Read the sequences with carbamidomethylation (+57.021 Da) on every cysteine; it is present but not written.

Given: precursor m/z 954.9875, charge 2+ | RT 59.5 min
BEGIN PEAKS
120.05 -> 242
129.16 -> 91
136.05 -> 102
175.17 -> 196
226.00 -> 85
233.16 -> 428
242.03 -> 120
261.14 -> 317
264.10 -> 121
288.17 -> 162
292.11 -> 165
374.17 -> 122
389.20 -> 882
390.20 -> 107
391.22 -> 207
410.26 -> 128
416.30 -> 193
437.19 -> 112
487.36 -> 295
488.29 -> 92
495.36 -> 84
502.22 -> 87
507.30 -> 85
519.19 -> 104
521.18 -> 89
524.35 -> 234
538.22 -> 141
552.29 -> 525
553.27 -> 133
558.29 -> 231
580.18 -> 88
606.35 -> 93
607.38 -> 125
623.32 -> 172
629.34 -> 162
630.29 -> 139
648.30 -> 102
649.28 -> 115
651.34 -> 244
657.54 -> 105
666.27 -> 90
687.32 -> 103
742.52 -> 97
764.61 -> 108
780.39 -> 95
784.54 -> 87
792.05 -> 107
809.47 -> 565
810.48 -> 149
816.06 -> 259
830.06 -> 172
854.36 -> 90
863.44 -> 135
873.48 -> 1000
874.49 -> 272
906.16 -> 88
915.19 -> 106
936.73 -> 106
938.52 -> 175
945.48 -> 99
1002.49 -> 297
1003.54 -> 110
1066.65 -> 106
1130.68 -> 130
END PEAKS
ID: FIQYVQQEPM[+15.9949]AAAQLR, very high, 99%
Mods: oxidation on M10
Molecular formula: C85H133N23O25S
Error: +2.1 ppm
Explained intensity: 54%
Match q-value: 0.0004
Protein match: Trigger factor (tig, A0ABU5LRN5)
Residues: 392-407
Precursor neutral mass: 1907.960 Da
Labelled peaks: 175.17 y(1) +R, 288.17 y(2) +L, 416.30 y(3) +Q, 487.36 y(4) +A, 558.29 y(5) +A, 629.34 y(6) +A, 873.48 y(8) +PM[+15.9949], 437.19 y(8)^2+, 1002.49 y(9) +E, 1130.68 y(10) +Q, 261.14 b(2) +FI, 389.20 b(3) +Q, 552.29 b(4) +Y, 651.34 b(5) +V, 233.16 a(2), 524.35 a(4), 623.32 a(5), 136.05 imm(Y), 390.20 b(3) 13C, 488.29 y(4) 13C, 553.27 b(4) 13C, 874.49 y(8) 13C, 1003.54 y(9) 13C

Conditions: Organisms in this study: Rhizobium sp. Leaf68 and Sphingomonas sp. Leaf257. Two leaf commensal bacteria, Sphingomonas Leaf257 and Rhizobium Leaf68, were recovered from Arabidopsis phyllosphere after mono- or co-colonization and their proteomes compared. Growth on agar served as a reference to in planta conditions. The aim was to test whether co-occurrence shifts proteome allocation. Cleaved with trypsin. Acquired on Orbitrap Fusion with HCD. The fragment scans are low resolution (about ±0.5 m/z).